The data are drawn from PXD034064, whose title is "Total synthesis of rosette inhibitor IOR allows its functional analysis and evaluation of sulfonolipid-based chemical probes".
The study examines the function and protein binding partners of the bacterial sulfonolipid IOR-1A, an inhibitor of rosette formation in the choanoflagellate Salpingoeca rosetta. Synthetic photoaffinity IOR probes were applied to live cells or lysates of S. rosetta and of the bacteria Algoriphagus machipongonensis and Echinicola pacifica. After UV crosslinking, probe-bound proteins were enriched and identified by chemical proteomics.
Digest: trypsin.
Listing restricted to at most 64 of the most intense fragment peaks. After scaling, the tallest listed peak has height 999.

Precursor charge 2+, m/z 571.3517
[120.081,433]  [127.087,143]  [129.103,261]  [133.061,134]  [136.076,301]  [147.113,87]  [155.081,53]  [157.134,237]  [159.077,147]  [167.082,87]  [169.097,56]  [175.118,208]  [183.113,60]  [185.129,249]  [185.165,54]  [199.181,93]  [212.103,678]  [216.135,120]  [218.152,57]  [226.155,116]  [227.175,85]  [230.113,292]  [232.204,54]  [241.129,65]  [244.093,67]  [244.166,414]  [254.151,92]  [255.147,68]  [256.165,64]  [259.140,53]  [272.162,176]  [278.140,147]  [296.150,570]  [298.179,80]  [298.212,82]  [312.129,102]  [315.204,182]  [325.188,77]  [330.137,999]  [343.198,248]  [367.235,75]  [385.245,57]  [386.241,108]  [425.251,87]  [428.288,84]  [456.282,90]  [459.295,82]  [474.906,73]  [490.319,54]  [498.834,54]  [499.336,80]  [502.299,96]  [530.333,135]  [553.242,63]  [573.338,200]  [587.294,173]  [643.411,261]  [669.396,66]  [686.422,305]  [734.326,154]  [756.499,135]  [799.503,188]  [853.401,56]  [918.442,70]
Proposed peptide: ASALILASK[Carbamyl]PK (0.90)
Modified residues: carbamylation on K9; Chemical formula: C51H92N14O15; Theoretical neutral mass: 1140.6867 Da; Precursor error: +1.9 ppm; Explained intensity: 38%
Peak labels: y(1)-H2O (129.10) | y(1) (147.11) | b(2) (159.08) | b(3)-H2O (212.10) | y(2)-H2O (226.16) | b(3) (230.11) | y(2) (244.17) | int SAL-H2O (254.15) | int SAL (272.16) | int ALI (298.21) | a(4) (315.20) | b(4)-H2O (325.19) | b(4) (343.20) | int SALI (385.25) | a(5) (428.29) | b(5) (456.28) | y(4) (502.30) | y(5) (573.34) | y(6)-NH3 (669.40) | y(6) (686.42) | y(7) (799.50)